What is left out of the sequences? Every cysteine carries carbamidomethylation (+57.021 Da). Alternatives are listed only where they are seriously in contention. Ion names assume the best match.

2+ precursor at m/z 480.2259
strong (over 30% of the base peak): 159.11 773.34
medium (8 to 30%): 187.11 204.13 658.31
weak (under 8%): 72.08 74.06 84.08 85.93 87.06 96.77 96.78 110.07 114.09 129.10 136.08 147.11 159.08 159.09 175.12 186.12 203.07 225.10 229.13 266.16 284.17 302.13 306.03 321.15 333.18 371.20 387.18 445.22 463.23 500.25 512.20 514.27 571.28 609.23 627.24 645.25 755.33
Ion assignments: [(147.11, "y1 +K"), (284.17, "y2 +H"), (371.20, "y3 +S"), (500.25, "y4 +E"), (571.28, "y5 +A"), (658.31, "y6 +S"), (773.34, "y7 +D"), (387.18, "y7^2"), (187.11, "b2 +SV"), (302.13, "b3 +D"), (129.10, "y1-H2O"), (266.16, "y2-H2O"), (755.33, "y7-H2O"), (159.11, "a2"), (159.08, "SA internal"), (203.07, "DS internal"), (225.10, "SH internal"), (72.08, "V immonium"), (84.08, "K-NH3 immonium"), (110.07, "H immonium")]
Candidate: SVDSAESHK
How sure: confident
Chemical formula: C38H62N12O17; Explained intensity: 79%; Neutral mass: 958.437 Da; Specificity: one end was not made by the enzyme; Stretches of unproven order: S1-V2

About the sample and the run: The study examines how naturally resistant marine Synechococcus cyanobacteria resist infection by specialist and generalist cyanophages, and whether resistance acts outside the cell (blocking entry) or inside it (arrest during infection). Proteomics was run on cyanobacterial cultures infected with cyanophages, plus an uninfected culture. The sample: organism: Synechococcus; treatment: cyanophage infection. Enzyme: trypsin. Instrument used: Q Exactive. Fragmentation used: HCD.